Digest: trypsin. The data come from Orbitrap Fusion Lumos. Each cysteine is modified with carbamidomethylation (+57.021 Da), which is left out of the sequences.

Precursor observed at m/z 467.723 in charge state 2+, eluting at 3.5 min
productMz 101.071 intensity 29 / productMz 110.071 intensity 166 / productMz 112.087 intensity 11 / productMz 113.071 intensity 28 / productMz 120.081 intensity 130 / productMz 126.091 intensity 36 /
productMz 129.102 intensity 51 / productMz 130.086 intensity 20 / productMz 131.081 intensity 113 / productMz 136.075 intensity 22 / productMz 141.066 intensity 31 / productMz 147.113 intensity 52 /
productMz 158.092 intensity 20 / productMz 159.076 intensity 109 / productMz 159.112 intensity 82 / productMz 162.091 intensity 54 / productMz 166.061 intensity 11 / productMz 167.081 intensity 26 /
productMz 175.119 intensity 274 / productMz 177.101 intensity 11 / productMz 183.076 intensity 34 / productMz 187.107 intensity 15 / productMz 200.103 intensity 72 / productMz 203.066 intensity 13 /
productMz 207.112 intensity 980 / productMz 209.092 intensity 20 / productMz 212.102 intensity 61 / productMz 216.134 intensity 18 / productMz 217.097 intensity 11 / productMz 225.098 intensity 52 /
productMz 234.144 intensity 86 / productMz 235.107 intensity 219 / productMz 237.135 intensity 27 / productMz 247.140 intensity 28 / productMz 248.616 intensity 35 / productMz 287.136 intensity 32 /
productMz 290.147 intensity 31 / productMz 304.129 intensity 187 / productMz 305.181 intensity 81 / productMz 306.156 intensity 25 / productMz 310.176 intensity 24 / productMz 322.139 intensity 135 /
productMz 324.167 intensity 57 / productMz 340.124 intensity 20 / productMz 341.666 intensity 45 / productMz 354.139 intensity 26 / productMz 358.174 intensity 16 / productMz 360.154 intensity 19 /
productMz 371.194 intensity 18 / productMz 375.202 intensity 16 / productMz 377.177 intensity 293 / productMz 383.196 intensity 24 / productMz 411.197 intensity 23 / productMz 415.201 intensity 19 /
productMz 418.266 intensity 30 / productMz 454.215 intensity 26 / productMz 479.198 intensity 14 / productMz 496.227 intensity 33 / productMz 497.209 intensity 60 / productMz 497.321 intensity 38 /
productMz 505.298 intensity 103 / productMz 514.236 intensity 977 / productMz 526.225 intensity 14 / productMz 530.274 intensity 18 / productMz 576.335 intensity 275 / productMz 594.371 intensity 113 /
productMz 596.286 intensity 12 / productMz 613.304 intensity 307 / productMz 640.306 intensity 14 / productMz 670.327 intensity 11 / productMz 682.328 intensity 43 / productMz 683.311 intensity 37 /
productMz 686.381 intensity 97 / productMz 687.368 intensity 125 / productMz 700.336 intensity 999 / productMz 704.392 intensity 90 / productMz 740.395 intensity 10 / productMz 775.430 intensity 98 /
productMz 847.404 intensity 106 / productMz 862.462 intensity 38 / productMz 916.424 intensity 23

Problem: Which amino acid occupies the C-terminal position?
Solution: Arginine, i.e. R.

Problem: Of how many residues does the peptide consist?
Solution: The peptide has 8 residues.

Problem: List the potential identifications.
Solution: SFSVHSDR 99%

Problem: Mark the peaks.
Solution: [(700.34, "y6"), (207.11, "a2"), (514.24, "y4"), (613.30, "y5"), (377.18, "y3"), (175.12, "y1"), (235.11, "b2"), (304.13, "b3-18"), (110.07, "Imm-H"), (322.14, "b3"), (120.08, "Imm-F"), (847.40, "y7"), (159.11, "int. SV-28"), (497.21, "y4-17"), (324.17, "int. SVH"), (225.10, "int. HS"), (341.67, "y6-18^2"), (682.33, "y6-18"), (683.31, "y6-17"), (248.62, "y4-18^2"), (496.23, "y4-18"), (290.15, "y2"), (237.14, "int. VH"), (306.16, "int. SVH-18"), (411.20, "int. SVHS"), (340.12, "int. HSD"), (158.09, "y1-17"), (360.15, "y3-17"), (415.20, "y7-18^2"), (187.11, "int. SV"), (203.07, "int. SD"), (217.10, "b2-18"), (112.09, "Imm-R-17")]
Probably mixed in: ASAQASLASK, charge 2, m/z 467.25; its peaks: y1 147.11, b2 159.08, y2 234.14, y3 305.18, b4 358.17, y4 418.27, y5 505.30, y6 576.34, y7 704.39, y8 775.43, y9 862.46